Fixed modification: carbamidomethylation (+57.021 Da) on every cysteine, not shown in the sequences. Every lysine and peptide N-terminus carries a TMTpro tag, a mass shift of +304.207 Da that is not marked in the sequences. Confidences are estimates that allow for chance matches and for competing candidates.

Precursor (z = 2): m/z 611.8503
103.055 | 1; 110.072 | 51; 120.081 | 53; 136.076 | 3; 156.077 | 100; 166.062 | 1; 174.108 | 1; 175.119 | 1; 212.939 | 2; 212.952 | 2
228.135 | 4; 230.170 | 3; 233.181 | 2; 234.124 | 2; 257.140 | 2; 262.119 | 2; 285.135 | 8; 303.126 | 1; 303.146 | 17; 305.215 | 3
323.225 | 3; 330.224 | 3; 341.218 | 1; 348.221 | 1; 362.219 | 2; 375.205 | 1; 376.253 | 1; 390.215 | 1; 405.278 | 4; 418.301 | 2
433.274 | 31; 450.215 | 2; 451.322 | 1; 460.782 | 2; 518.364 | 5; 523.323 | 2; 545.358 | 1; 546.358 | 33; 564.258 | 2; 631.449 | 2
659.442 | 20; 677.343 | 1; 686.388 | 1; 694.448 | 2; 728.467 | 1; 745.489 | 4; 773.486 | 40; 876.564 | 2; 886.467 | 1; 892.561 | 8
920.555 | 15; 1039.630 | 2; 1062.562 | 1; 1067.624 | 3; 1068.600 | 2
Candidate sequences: {"QILNFFH": "99%"}
Elemental formula: C53[13C]7H88N12[15N]2O13; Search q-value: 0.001; From protein: RAB7A-interacting MON1-CCZ1 complex subunit 1 (RIMOC1, A6NDU8); Species: Homo sapiens; Neutral mass: 1221.686 Da; Specificity: one end was not made by the enzyme; Stretches of unproven order: none
Labelled peaks: y_1 at 156.08, y_2 at 303.15, y_3 at 450.22, y_4 at 564.26, y_5 at 677.34, b_1 at 433.27, b_2 at 546.36, b_3 at 659.44, b_4 at 773.49, b_5 at 920.56, b_6 at 1067.62, y_2-H2O at 285.14, a_1 at 405.28, a_2 at 518.36, a_3 at 631.45, a_4 at 745.49, a_5 at 892.56, a_6 at 1039.63, int(LN) at 228.14, int(NF-CO) at 234.12, int(NF) at 262.12, int(ILN) at 341.22, int(LNF) at 375.21, Imm-H at 110.07, Imm-F at 120.08, cleaved tag at 305.22

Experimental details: The biological source of the sample is Homo sapiens. Experimental condition: material: cells; health: childhood B cell precursor acute lymphoblastic leukemia; extract: soluble protein after heat treatment; fraction: 55. Proteolytic enzyme: trypsin. Fragmentation was carried out by HCD, with Q Exactive HF as the instrument.